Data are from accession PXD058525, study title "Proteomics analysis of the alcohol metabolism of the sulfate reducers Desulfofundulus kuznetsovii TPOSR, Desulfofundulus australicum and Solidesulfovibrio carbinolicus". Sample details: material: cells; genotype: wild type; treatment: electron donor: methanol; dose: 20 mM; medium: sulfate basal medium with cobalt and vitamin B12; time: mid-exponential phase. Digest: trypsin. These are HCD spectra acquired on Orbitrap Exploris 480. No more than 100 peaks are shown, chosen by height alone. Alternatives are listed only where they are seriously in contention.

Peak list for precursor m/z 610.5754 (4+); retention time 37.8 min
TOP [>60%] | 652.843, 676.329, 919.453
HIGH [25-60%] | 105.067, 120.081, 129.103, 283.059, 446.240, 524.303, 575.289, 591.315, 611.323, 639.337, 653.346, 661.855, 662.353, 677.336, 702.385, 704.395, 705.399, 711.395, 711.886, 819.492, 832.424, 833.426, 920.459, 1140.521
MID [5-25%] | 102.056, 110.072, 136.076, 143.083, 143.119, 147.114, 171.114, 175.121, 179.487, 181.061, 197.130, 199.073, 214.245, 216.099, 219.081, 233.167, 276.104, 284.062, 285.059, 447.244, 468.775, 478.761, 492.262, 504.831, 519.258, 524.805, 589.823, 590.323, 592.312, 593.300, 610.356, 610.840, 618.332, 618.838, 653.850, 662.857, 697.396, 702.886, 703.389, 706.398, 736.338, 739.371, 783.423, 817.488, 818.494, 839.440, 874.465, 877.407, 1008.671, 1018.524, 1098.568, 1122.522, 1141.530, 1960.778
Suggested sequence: KEGILHAVAQMGSVVSGVTEAAER
Estimated confidence: probable, 90%
Close rivals: nothing close
Modified residues: none
Precursor mass error: +5.6 ppm
Bonds covered: 11 of 23
Source protein: Methyl-accepting chemotaxis protein (C3Y92_00165, A0A4P6HIY5)
Location: 389-412
Stretches of unproven order: K1-Q10, G17-V18, A21-E23
Interpreted peaks: 102.06: Imm-E; 110.07: Imm-H; 143.08: internal AA; 143.12: internal GI-CO; 171.11: internal GI; 175.12: y1; 276.10: internal MGS; 446.24: y4; 447.24: y4 M+1; 524.30: b10(2+); 524.81: b10(2+) M+1; 575.29: y5; 589.82: b11(2+); 590.32: b11(2+) M+1; 618.33: b12(2+); 618.84: b12(2+) M+1; 652.84: b13-H2O(2+); 653.35: b13-H2O(2+) M+1; 653.85: b13-H2O(2+) M+2; 661.86: b13(2+); 662.35: b13(2+) M+1; 662.86: b13(2+) M+2; 676.33: y6; 677.34: y6 M+1; 702.39: b14-H2O(2+); 702.89: b14-H2O(2+) M+1; 703.39: b14-H2O(2+) M+2; 711.40: b14(2+); 832.42: y8; 833.43: y8 M+1; 919.45: y9; 920.46: y9 M+1; 1018.52: y10